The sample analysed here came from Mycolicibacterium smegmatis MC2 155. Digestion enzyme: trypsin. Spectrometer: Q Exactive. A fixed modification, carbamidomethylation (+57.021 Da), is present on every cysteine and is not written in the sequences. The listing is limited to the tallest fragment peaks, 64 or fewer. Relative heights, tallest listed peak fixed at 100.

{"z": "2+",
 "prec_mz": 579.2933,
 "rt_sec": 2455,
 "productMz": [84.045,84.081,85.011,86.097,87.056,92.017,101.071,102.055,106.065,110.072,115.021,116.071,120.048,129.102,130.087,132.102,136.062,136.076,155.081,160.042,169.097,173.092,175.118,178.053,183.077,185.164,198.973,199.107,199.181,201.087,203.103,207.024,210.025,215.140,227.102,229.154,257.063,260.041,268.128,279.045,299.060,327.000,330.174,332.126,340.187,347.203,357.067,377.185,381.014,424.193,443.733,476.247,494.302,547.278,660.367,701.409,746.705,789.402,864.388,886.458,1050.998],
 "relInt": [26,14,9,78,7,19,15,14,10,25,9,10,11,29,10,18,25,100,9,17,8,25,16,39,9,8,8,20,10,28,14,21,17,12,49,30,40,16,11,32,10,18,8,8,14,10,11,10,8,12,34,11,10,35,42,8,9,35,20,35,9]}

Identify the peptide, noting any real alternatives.
- EAAPELAETAR (0.99)

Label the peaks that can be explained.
{"84.045": "immonium E-18", "86.097": "immonium L/I", "102.055": "a1", "173.092": "a2", "175.118": "y1", "183.077": "b2-18", "201.087": "b2", "330.174": "y3-17", "340.187": "internal-PEL", "347.203": "y3", "443.733": "y8(2+)", "476.247": "y4", "547.278": "y5", "660.367": "y6", "789.402": "y7", "886.458": "y8"}